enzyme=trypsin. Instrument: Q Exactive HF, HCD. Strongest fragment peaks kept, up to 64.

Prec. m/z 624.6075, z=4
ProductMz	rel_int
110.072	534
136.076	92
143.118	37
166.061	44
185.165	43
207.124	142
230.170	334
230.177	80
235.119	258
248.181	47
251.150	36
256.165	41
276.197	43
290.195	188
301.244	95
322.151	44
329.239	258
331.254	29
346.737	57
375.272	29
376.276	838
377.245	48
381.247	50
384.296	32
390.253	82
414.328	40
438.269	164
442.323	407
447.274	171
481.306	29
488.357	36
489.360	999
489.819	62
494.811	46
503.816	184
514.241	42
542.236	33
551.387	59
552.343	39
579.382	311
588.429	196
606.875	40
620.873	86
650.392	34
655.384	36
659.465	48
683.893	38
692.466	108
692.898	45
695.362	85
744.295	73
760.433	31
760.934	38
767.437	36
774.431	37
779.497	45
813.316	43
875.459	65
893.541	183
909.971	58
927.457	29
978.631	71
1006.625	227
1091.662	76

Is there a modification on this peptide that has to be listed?
Yes, the peptide bears a TMT 6/10/11-plex tag on the N-terminus and a TMT 6/10/11-plex tag on K19.

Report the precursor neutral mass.
2494.401 Da, which is the difference m/z − 1.00728 multiplied by 4.

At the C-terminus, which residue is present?
Lysine (K).

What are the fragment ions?
mz,ion
110.072,imm(H)
136.076,imm(Y)
207.124,int PH-CO
230.170,whole tag
235.119,int PH
251.150,int IH
290.195,b_3++
301.244,a_1
322.151,int PHS
329.239,b_1
346.737,b_4++
376.276,y_1
381.247,b_5-H2O++
390.253,b_5++
414.328,a_2
438.269,b_6-H2O++
442.323,b_2
447.274,b_6++
489.360,y_2
494.811,b_7-H2O++
503.816,b_7++
542.236,int PHSGY
551.387,a_3
552.343,b_8++
579.382,b_3
588.429,y_3
620.873,b_9++
655.384,b_10-H2O++
659.465,y_4
683.893,b_11-H2O++
692.466,b_4
692.898,b_11++
774.431,b_12++
779.497,b_5
875.459,b_14++
893.541,b_6
909.971,b_15-H2O++
978.631,a_7
1006.625,b_7

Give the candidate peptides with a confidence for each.
(tmt)-VIHLSNLPHSGYSDSAVLK(tmt)
Confidence: 99%
Not ruled out: -

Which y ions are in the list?
y1, y2, y3 and y4.

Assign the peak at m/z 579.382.
It is b_3 at m/z 579.382: the first 3 residues (VIH), charge 1+.

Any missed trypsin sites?
No, none.

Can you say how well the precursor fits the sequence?
The calculated value is m/z 624.6060, and the resulting error is +2.4 ppm.